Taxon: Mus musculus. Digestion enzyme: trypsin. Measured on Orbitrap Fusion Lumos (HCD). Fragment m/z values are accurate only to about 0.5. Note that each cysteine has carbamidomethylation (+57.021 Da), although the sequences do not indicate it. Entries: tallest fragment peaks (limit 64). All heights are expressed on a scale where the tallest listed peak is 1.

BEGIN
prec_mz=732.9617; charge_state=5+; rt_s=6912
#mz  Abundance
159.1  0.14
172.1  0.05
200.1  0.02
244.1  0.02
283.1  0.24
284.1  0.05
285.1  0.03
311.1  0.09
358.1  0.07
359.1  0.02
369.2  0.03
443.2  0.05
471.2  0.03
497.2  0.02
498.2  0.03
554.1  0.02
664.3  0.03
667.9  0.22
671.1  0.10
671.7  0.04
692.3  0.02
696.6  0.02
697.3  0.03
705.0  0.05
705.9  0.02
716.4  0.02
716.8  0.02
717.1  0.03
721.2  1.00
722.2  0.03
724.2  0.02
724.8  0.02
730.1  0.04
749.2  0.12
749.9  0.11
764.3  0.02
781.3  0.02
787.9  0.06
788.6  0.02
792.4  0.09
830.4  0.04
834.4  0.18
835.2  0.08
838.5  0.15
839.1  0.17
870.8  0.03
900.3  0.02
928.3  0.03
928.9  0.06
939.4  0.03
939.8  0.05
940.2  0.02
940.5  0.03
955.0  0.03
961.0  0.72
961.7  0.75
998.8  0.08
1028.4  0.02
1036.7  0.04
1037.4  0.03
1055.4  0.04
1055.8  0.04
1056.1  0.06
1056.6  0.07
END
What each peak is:
ion	m/z
y3	369.2
y4	498.2
y7	900.3
y8	1028.4
y26³⁺	998.8
b2	311.1
b3	497.2
b4	554.1
b6	781.3
a2	283.1
b17²⁺ or y25³⁺	961.0
imm. W	159.1
Shortlist:
#1 YFWGNLPGM[Oxidation]NRPLASTVNDKLELQECLEHGR (0.90)
Mods: oxidation on M9; Chemical formula: C160H246N46O49S2; Mass error: +2.9 ppm; Backbone bonds with an ion: 9 of 30; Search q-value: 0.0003; Protein match: DNA (cytosine-5)-methyltransferase 3A (Dnmt3a, O88508); Protein's organism: Mus musculus; Observed mass: 3659.772 Da